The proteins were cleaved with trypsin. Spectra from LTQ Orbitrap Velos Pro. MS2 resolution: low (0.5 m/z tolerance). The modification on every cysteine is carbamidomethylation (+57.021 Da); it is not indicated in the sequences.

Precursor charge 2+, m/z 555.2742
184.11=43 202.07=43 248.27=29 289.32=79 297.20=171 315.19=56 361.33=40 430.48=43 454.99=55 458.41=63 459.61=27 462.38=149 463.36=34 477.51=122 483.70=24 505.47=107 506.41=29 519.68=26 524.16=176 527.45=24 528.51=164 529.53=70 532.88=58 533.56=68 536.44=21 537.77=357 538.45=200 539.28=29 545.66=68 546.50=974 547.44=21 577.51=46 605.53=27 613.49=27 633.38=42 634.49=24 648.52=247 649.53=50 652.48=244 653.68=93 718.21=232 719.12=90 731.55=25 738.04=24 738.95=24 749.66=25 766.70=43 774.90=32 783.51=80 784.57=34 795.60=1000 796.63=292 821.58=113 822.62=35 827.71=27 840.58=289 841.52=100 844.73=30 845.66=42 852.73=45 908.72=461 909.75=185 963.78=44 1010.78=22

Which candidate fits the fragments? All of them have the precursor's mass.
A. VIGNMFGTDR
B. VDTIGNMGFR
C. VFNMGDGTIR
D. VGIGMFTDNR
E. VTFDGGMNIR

The answer is VGIGMFTDNR, option D. Count of matched b and y ions: 4 for A, 3 for B, 5 for C, 10 for D and 8 for E.

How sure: secure, 99%
Peak identities:
precursor-H2O^2: 546.50
y7: 840.58
y5: 652.48
y8^2: 477.51
b8: 821.58
y4: 505.47
y7 iso1: 841.52
y6: 783.51
y2: 289.32
b5: 458.41
a6: 577.51
b8 iso1: 822.62
y6 iso1: 784.57
y4 iso1: 506.41
b6: 605.53